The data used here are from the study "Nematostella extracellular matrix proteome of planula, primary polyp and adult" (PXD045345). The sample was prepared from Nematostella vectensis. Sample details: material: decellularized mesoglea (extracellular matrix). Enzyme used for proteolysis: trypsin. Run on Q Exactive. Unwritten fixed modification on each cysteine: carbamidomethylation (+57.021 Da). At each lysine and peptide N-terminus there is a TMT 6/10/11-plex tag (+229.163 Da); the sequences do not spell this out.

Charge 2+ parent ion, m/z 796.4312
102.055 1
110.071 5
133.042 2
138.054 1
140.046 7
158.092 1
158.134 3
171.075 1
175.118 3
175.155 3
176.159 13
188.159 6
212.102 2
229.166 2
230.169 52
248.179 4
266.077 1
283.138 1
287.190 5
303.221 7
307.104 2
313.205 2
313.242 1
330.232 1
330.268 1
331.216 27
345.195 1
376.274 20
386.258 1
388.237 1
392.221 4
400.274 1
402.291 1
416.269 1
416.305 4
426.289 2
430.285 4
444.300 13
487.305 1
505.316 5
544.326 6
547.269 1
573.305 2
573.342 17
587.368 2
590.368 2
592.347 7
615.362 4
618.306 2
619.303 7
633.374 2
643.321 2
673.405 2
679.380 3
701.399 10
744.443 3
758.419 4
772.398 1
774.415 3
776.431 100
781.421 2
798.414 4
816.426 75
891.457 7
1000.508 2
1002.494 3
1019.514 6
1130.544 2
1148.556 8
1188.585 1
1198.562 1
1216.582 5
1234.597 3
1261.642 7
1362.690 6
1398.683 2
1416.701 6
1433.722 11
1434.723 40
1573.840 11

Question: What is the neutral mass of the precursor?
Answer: M = (m/z − 1.00728) × 2 = 1590.848 Da.

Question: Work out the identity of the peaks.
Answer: 102.055 is imm. E, 230.169 is whole tag, 303.221 is a(1), 331.216 is b(1), 376.274 is y(1), 416.305 is a(2), 426.289 is b(2)-H2O, 444.300 is b(2), 487.305 is y(2)-H2O, 505.316 is y(2), 573.342 is b(3), 592.347 is y(3), 673.405 is a(4), 679.380 is y(4), 701.399 is b(4), 758.419 is y(5)-H2O, 776.431 is y(5), 798.414 is b(5)-H2O, 816.426 is b(5), 891.457 is y(6), 1000.508 is b(7), 1002.494 is y(7)-NH3, 1019.514 is y(7), 1130.544 is y(8)-H2O, 1148.556 is y(8), 1188.585 is a(9), 1198.562 is b(9)-H2O, 1216.582 is b(9), 1261.642 is y(9)

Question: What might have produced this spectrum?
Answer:
  TIEQDPSSEK: confident

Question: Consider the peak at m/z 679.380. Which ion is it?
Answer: m/z 679.380 represents y(4), namely the last 4 residues (SSEK), charge 1+.

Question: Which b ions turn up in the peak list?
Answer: b1, b2, b3, b4, b5, b7 and b9.

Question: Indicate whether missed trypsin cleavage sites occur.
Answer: Missed sites: 0.